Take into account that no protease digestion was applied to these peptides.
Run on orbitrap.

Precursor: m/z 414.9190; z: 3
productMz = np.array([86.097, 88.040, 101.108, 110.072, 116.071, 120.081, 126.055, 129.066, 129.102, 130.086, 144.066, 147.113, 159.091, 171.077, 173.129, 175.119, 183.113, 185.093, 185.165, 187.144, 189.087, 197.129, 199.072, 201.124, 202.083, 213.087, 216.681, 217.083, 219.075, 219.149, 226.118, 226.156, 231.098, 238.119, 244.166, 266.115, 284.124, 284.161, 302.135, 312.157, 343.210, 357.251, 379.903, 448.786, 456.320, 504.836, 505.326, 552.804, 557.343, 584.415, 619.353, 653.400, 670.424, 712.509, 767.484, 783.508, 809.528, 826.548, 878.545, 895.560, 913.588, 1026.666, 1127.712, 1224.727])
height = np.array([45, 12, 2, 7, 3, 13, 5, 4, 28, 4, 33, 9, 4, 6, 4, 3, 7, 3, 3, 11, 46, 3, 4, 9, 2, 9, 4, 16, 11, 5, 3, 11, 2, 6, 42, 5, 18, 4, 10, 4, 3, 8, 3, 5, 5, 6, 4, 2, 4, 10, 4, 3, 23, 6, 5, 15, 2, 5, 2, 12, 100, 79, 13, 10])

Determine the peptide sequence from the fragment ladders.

For the precursor at m/z 414.9190 in charge state 3+, the neutral mass is 1241.735 Da.

For the y series, read from the C-terminus and start from water plus a proton (19.018):
y1 147.113: +128.095 = K
y2 244.166: +97.053 = P
y3 357.251: +113.085 = L/I
y4 456.320: +99.069 = V
y5 584.415: +128.095 = K
y6 712.509: +128.094 = K
y7 826.548: +114.039 = N
y8 913.588: +87.040 = S
y9 1026.666: +113.078 = L/I
y10 1127.712: +101.046 = T
From the last y ion to the intact peptide (MH+): 115.03 = D

The matched sequence, DTISNKKVLPK, has a theoretical mass of 1241.734 Da. The ladders do not distinguish L from I.

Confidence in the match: firm
Peak identities: y8 at 913.588, y9 at 1026.666, a2 at 189.087, L/I immonium at 86.097, y2 at 244.166, y1-18 at 129.102, b2 at 217.083, y10 at 1127.712, a1 at 88.040, y2-18 at 226.156, y5 at 584.415, int. IS at 201.124, y1 at 147.113, y3 at 357.251, int. IS-18 at 183.113, y9-18^2 at 504.836, y6 at 712.509, y4 at 456.320, y8-17^2 at 448.786, y7 at 826.548, b3-18 at 312.157, int. IS-28 at 173.129, y9-17^2 at 505.326, y1-17 at 130.086, b2-18 at 199.072, int. SN at 202.083, K immonium at 101.108, y7-17 at 809.528